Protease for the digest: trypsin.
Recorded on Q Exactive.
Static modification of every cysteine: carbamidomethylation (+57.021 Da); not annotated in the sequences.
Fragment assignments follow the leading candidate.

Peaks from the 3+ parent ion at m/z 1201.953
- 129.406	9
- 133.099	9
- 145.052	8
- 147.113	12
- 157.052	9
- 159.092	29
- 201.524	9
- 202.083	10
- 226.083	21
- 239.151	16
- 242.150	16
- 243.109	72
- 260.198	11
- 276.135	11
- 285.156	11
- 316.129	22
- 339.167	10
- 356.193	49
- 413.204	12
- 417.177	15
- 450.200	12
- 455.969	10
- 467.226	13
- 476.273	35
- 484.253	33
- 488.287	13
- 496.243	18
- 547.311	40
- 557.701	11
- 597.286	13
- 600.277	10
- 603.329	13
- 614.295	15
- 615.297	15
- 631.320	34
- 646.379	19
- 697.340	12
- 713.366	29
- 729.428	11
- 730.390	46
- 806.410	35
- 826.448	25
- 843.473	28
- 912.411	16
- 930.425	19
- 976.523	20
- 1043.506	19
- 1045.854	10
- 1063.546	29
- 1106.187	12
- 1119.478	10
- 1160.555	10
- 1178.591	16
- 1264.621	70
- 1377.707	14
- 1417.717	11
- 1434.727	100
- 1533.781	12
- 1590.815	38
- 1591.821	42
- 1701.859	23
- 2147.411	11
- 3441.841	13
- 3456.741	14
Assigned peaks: {"147.113": "y1 +K", "260.198": "y2 +L", "476.273": "y4 +DT", "547.311": "y5 +A", "646.379": "y6 +V", "806.410": "y7 +C", "976.523": "y9 +GI", "1063.546": "y10 +S", "1264.621": "y12 +SN", "1377.707": "y13 +I", "1434.727": "y14 +G", "1590.815": "y16 +GV", "243.109": "b2 +NQ", "356.193": "b3 +L", "484.253": "b4 +Q", "631.320": "b5 +F", "730.390": "b6 +V", "843.473": "b7 +L", "1160.555": "y11-NH3", "1701.859": "y17-NH3", "226.083": "b2-NH3", "339.167": "b3-NH3", "467.226": "b4-NH3", "614.295": "b5-NH3", "713.366": "b6-NH3", "826.448": "b7-NH3", "603.329": "a5", "202.083": "internal SN", "242.150": "internal QL", "276.135": "internal QF", "285.156": "internal QGV", "316.129": "internal WE", "413.204": "internal LPDS", "417.177": "internal TWE", "488.287": "internal LQFV", "615.297": "internal PDSLTT", "159.092": "imm. W", "1591.821": "y16 iso1"}
Assignment: NQLQFVLPDSLTTWEIQGVGISNSGICVADTLK [near certain, 99%]
Theoretical neutral mass: 3602.8290 Da | Explained intensity: 76% | Bonds covered: 18 of 32